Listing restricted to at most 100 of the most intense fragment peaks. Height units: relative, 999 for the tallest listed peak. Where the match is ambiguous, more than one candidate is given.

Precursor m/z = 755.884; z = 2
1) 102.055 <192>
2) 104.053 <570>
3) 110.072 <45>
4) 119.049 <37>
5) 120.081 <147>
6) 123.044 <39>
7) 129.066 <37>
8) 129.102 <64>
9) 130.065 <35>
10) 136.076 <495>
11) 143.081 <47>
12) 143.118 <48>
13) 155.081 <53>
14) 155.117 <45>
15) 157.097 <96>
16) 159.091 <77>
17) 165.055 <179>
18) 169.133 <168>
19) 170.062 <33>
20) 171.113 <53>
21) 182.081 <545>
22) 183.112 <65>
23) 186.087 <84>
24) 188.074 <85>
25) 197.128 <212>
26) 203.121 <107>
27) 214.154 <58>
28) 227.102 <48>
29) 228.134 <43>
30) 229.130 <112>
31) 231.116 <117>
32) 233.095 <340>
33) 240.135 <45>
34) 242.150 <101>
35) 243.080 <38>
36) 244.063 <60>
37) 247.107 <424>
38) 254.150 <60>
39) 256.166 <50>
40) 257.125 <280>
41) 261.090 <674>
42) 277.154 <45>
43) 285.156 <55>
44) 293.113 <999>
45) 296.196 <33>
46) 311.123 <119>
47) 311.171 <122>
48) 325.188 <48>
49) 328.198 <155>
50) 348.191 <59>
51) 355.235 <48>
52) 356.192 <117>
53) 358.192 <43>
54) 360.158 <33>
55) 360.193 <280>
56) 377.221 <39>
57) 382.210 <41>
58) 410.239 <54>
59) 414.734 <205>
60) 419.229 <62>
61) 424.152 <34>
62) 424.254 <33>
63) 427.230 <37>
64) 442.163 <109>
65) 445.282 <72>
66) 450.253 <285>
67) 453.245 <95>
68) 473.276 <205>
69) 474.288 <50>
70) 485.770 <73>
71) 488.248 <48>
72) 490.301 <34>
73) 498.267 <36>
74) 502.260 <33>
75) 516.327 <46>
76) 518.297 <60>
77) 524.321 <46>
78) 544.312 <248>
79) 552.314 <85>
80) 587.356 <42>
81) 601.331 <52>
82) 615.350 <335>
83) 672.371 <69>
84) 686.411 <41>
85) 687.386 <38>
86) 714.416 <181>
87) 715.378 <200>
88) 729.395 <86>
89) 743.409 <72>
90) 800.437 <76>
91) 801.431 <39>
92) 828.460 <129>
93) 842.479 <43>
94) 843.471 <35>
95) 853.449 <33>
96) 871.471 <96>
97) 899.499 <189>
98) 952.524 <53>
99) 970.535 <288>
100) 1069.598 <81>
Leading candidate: VGAGAPVYLAAVMEY (0.99)
PTMs: none
Theoretical neutral mass: 1509.7538 Da
Explained intensity: 54%
Cleavage: one end was not made by the enzyme
Fragment matches:
* 102.06 = imm. E
* 104.05 = imm. M
* 129.10 = a2
* 136.08 = imm. Y
* 157.10 = b2
* 182.08 = y1
* 186.09 = internal GAG
* 228.13 = b3
* 242.15 = internal AAV
* 256.17 = internal LAA
* 257.13 = internal GAGA
* 285.16 = b4
* 293.11 = y2-H2O
* 311.12 = y2
* 325.19 = internal GAPV
* 328.20 = a5
* 348.19 = internal YLA
* 355.24 = internal LAAV
* 356.19 = b5
* 360.16 = internal VME
* 360.19 = internal PVY
* 419.23 = internal YLAA
* 424.15 = y3-H2O
* 442.16 = y3
* 453.25 = b6
* 473.28 = internal PVYL
* 524.32 = a7
* 544.31 = internal PVYLA
* 552.31 = b7
* 615.35 = internal PVYLAA
* 687.39 = a8
* 715.38 = b8
* 828.46 = b9
* 899.50 = b10
* 952.52 = b11-H2O
* 970.54 = b11
* 1069.60 = b12

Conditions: Source organism: Drosophila melanogaster. The enzyme used for digestion was trypsin. Fragment spectra were generated by HCD and measured on Q Exactive.